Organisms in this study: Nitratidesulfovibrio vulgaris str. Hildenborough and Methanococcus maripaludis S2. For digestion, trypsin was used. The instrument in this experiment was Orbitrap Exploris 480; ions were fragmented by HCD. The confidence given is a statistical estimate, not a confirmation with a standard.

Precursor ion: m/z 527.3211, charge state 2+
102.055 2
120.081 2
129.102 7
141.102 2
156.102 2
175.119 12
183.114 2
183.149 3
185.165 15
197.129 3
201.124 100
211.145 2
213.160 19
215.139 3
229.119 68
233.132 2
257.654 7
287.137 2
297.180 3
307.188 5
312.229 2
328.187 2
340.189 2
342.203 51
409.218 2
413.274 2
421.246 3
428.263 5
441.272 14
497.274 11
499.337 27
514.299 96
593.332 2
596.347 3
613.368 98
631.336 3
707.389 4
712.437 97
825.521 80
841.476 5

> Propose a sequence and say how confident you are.
DILVVPIER
Confidence: 0.99
Alternatives: none close

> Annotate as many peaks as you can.
102.055 [imm E], 175.119 [y1], 183.149 [PI-CO internal], 185.165 [LV-CO internal], 197.129 [VP internal], 201.124 [a2], 211.145 [PI internal], 213.160 [LV internal], 229.119 [b2], 257.654 [y4²⁺], 287.137 [y2-NH3], 307.188 [y5²⁺], 312.229 [LVV internal], 340.189 [PIE internal], 342.203 [b3], 413.274 [a4], 441.272 [b4], 497.274 [y4-NH3], 514.299 [y4], 596.347 [y5-NH3], 613.368 [y5], 712.437 [y6], 825.521 [y7]

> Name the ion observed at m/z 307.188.
The m/z 307.188 peak is y5²⁺, meaning the last 5 residues (VPIER), charge 2+.

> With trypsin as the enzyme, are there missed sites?
None present.

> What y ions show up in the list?
y1, y4, y5, y6 and y7.